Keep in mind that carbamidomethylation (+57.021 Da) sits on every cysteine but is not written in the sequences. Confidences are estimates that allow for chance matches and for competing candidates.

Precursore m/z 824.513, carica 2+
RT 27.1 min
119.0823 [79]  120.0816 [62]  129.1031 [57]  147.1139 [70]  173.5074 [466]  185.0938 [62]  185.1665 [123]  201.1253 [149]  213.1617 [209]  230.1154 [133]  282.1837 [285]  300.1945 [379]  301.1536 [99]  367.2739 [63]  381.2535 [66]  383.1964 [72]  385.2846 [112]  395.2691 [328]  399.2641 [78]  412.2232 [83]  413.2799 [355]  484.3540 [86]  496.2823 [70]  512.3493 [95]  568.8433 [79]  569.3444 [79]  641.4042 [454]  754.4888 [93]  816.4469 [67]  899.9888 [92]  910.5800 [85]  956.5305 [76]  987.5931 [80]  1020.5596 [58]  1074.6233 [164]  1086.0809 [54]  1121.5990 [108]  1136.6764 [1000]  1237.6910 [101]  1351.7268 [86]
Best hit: LVSLVPEGVIPVANLK (prob. 99%)
Elemental formula: C77H134N18O21
Intensity explained: 69%
Backbone bonds with an ion: 8 of 15
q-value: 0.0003
Protein match: Golgi to ER traffic protein 2 (GET2, P40056)
Residues: 237-252
Organism: Saccharomyces cerevisiae
Stretches of unproven order: L1-V2, P6-E7, G8-V9, P11-L15
Assigned peaks:
1136.6764: y11
641.4042: y6
300.1945: b3
413.2799: b4
395.2691: b4-H2O
282.1837: b3-H2O
213.1617: b2
201.1253: internal-SL
185.1665: a2
385.2846: a4
512.3493: b5
754.4888: y7
484.3540: a5
910.5800: y9
569.3444: y11 2+ isotope
568.8433: y11 2+
399.2641: internal-VSLV
383.1964: internal-VPEG
496.2823: internal-PEGVI
147.1139: y1
381.2535: internal-IPVA
129.1031: y1-H2O

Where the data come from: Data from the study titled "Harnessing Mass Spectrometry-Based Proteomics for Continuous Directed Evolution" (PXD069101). Material from Saccharomyces cerevisiae was analysed. Peptides were produced with trypsin as the protease. Precursors were fragmented using HCD.